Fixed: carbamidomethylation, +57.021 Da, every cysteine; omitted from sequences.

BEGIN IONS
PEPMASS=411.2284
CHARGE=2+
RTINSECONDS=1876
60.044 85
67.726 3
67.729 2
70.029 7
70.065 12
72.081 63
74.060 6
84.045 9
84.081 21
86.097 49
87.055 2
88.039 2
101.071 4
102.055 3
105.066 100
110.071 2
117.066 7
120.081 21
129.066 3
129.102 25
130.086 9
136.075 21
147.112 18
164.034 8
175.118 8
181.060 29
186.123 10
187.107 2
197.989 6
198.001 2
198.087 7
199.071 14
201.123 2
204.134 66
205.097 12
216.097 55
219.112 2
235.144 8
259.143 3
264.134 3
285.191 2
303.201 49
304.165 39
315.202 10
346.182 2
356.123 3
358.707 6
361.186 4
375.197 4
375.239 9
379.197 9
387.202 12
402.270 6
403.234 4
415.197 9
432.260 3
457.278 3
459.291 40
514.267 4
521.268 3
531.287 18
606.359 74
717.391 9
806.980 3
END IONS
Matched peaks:
60.044  a_1
72.081  immonium V
84.045  immonium Q-NH3
84.081  immonium K-NH3
101.071  immonium Q
120.081  immonium F
129.102  y_1-H2O
130.086  y_1-NH3
147.112  y_1
186.123  y_2-H2O
187.107  y_2-NH3
198.087  b_2-H2O
199.071  b_2-NH3
204.134  y_2
205.097  int. FG
216.097  b_2
285.191  y_3-H2O
303.201  y_3
304.165  int. FGV
402.270  y_4
403.234  int. FGVV
459.291  y_5
606.359  y_6
717.391  y_7-NH3
Rank 1: SQFGVVGK (near certain)
Modifications: none
Molecular formula: C37H60N10O11
Theoretical neutral mass: 820.4443 Da
Intensity explained: 62%
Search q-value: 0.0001
Organism: Schistosoma mansoni
Measured neutral mass: 820.442 Da
Order not shown by the fragments: S1-Q2

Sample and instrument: Organism(s): Schistosoma mansoni. Experimental condition: material: esophageal fragment of adult worm; time: adult, 45 days after mouse infection. Proteins were cut into peptides with trypsin. Spectra were acquired on Q Exactive HF.